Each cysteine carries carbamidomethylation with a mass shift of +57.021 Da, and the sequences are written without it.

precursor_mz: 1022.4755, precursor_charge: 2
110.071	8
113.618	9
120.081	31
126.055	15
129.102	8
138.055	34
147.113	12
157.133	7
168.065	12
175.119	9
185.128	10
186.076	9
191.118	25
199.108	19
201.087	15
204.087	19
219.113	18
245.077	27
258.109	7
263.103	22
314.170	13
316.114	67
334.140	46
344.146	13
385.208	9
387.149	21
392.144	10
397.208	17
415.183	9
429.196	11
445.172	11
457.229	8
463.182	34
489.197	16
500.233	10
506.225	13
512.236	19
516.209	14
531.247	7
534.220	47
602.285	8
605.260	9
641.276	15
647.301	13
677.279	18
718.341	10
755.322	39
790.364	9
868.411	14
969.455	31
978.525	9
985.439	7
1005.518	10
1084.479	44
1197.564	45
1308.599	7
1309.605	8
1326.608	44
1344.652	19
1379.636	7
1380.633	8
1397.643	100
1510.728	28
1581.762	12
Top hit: AFDEAIAELDTLNEDSYK
Chance of being right: 0.99
Molecular formula: C89H134N20O35
Mass error: +2.2 ppm
Share of listed intensity explained: 74%
Termini: one end was not made by the enzyme
Order not fixed by the main ion series: A1-F2, S16-Y17
Peak assignments:
110.071	8 n/a
113.618	9 n/a
120.081	31 immonium F
126.055	15 n/a
129.102	8 y1-H2O
138.055	34 n/a
147.113	12 y1
157.133	7 internal AI-CO
168.065	12 n/a
175.119	9 n/a
185.128	10 internal AI
186.076	9 n/a
191.118	25 a2
199.108	19 n/a
201.087	15 internal EA
204.087	19 n/a
219.113	18 b2
245.077	27 internal DE
258.109	7 n/a
263.103	22 internal FD
314.170	13 internal EAI
316.114	67 internal DEA
334.140	46 b3
344.146	13 n/a
385.208	9 internal EAIA
387.149	21 n/a
392.144	10 internal FDE
397.208	17 y3
415.183	9 n/a
429.196	11 internal DEAI
445.172	11 b4-H2O
457.229	8 n/a
463.182	34 b4
489.197	16 n/a
500.233	10 n/a
506.225	13 a5
512.236	19 y4
516.209	14 b5-H2O
531.247	7 n/a
534.220	47 b5
602.285	8 n/a
605.260	9 n/a
641.276	15 y5
647.301	13 b6
677.279	18 n/a
718.341	10 b7
755.322	39 y6
790.364	9 n/a
868.411	14 y7
969.455	31 y8
978.525	9 n/a
985.439	7 n/a
1005.518	10 n/a
1084.479	44 y9
1197.564	45 y10
1308.599	7 y11-H2O
1309.605	8 y11-H2O M+1
1326.608	44 y11
1344.652	19 n/a
1379.636	7 y12-H2O
1380.633	8 y12-H2O M+1
1397.643	100 y12
1510.728	28 y13
1581.762	12 y14

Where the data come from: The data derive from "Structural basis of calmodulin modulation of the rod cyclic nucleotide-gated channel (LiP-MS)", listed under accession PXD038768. Organism(s): Bos taurus. Limited proteolysis coupled to mass spectrometry (LiP-MS) was used to map structural changes in the rod cyclic nucleotide-gated channel when it binds calmodulin, directly in native bovine rod outer segment membranes. Membrane suspensions were incubated with increasing amounts of calmodulin (0-3 ug) and briefly digested with proteinase K (LiP), or mock-treated with water as trypsin-only controls, in quadruplicates. Experimental condition: material: rod outer segment membranes. Protease for the digest: trypsin. Data were collected with HCD fragmentation on Orbitrap Exploris 480.